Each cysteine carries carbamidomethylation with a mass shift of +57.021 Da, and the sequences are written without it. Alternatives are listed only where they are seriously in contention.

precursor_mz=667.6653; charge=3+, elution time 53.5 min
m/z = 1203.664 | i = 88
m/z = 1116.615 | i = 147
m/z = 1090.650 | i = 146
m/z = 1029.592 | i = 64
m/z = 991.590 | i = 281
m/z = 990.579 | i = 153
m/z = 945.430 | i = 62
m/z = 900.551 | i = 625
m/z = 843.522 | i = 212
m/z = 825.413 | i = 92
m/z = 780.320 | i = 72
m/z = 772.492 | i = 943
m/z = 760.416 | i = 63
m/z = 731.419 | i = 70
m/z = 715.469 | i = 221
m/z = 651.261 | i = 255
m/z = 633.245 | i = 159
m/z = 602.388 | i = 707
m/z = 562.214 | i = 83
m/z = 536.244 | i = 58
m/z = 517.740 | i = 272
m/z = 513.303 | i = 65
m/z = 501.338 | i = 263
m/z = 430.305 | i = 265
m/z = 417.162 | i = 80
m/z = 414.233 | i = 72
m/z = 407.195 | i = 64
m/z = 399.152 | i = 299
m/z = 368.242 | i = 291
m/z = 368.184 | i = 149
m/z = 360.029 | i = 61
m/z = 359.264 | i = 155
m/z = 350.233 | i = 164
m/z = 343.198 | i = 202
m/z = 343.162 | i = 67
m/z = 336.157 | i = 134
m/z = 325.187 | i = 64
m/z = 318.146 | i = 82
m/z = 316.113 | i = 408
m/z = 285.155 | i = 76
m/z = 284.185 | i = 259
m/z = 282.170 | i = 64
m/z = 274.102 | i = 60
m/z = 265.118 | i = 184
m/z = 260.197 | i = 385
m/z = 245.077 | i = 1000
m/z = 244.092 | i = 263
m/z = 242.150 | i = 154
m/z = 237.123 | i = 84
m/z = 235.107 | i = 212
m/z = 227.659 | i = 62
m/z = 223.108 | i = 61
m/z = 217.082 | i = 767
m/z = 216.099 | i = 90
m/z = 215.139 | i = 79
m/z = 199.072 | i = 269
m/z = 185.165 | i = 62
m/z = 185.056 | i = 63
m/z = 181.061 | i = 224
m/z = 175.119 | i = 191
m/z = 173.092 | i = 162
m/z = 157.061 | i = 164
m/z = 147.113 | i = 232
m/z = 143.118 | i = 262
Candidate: DEATYAFSSEGAGLTAAVLK [99%]
Elemental formula: C88H137N21O32
Theoretical neutral mass: 1999.9739 Da
Precursor error: +0.1 ppm
Matched intensity: 68%
Bonds covered: 17 of 19
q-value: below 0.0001
Protein's organism: Myxococcus xanthus
Fragment assignments: 147.113 (y1) | 173.092 (int(AT)) | 215.139 (int(LT)) | 217.082 (a2) | 235.107 (int(YA)) | 237.123 (int(TY-CO)) | 242.150 (int(AGL)) | 245.077 (b2) | 260.197 (y2) | 265.118 (int(TY)) | 274.102 (int(SEG)) | 316.113 (b3) | 318.146 (int(ATY-H2O)) | 336.157 (int(ATY)) | 343.198 (int(AGLT)) | 359.264 (y3) | 399.152 (b4-H2O) | 407.195 (int(ATYA)) | 417.162 (b4) | 430.305 (y4) | 501.338 (y5) | 562.214 (b5-H2O) | 602.388 (y6) | 633.245 (b6-H2O) | 651.261 (b6) | 715.469 (y7) | 772.492 (y8) | 780.320 (b7-H2O) | 843.522 (y9) | 900.551 (y10) | 1029.592 (y11) | 1116.615 (y12) | 1203.664 (y13)

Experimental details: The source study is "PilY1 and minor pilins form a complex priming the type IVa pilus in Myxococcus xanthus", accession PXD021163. Sample species: Myxococcus xanthus DK 1622. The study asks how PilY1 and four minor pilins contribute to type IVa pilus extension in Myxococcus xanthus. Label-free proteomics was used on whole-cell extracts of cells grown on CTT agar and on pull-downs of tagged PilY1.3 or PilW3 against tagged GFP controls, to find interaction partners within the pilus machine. Protein digestion was performed with trypsin. Tandem mass spectra were obtained on Q Exactive.